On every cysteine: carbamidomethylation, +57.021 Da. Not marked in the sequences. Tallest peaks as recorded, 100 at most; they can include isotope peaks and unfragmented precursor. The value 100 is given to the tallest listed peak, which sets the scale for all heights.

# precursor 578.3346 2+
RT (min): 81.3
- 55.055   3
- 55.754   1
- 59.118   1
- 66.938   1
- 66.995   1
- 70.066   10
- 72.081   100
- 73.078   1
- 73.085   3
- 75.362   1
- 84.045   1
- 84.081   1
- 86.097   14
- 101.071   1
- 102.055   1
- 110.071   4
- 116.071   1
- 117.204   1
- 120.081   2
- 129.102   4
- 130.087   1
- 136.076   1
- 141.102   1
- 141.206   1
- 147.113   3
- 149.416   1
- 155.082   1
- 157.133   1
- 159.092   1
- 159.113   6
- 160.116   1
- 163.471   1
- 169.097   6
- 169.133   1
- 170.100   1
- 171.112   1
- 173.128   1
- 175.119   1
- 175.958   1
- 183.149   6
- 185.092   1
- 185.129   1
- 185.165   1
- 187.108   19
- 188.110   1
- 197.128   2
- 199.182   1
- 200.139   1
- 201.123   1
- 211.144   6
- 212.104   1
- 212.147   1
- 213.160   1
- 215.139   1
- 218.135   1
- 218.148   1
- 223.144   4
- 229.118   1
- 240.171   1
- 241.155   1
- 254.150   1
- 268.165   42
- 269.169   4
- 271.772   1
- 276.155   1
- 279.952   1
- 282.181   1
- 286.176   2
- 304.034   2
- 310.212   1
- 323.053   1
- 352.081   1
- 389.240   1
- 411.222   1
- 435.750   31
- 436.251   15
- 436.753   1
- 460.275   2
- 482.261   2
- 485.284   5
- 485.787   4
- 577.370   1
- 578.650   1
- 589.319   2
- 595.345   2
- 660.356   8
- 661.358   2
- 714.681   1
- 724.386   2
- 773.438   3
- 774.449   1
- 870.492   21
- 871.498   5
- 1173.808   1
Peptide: VSVPLAEALEK (confidence 99%)
Modifications: none; Monoisotopic mass: 1154.6547 Da; Precursor mass error: -0.0 ppm; Explained intensity: 87%; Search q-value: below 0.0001; Source protein: Heat shock 70kDa protein 4 (CNAG_06208, J9W2T4); Position in protein: 317-327; Protein's organism: Cryptococcus neoformans; Neutral mass: 1154.655 Da; Stretches of unproven order: V1-S2
Peaks accounted for: [(72.08, "Imm-V"), (268.17, "b_3-H2O"), (435.75, "y_8++"), (870.49, "y_8"), (187.11, "b_2"), (436.25, "y_8++ iso1"), (86.10, "Imm-L/I"), (70.07, "Imm-P"), (660.36, "y_6"), (169.10, "b_2-H2O"), (159.11, "a_2"), (183.15, "internal PL-CO"), (211.14, "internal PL"), (485.28, "y_9++"), (871.50, "y_8 iso1"), (129.10, "y_1-H2O"), (269.17, "b_3-H2O iso1"), (485.79, "y_9++ iso1"), (73.09, "Imm-V iso1"), (773.44, "y_7"), (147.11, "y_1"), (595.35, "internal PLAEAL"), (286.18, "b_3"), (197.13, "internal VP"), (661.36, "y_6 iso1"), (460.28, "y_4"), (482.26, "internal PLAEA"), (589.32, "y_5"), (157.13, "internal LA-CO"), (169.13, "internal VP-CO"), (389.24, "y_3"), (411.22, "internal PLAE"), (185.13, "internal LA"), (84.08, "Imm-K-NH3"), (102.06, "Imm-E"), (188.11, "b_2 iso1"), (436.75, "y_8++ iso2"), (276.16, "y_2"), (212.15, "internal PL iso1"), (282.18, "internal PLA"), (84.05, "Imm-E-H2O"), (310.21, "internal VPL"), (160.12, "a_2 iso1"), (130.09, "y_1-NH3"), (170.10, "b_2-H2O iso1")]

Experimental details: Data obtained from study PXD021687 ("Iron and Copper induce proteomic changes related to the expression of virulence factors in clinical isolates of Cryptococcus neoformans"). Sample from Cryptococcus neoformans VNI. The sample: strain: clinical isolate 2807 (VNI); material: cytoplasmic protein extract of yeast cells; medium: minimal medium. Digestion enzyme: trypsin. Note that the instrument was Q Exactive HF.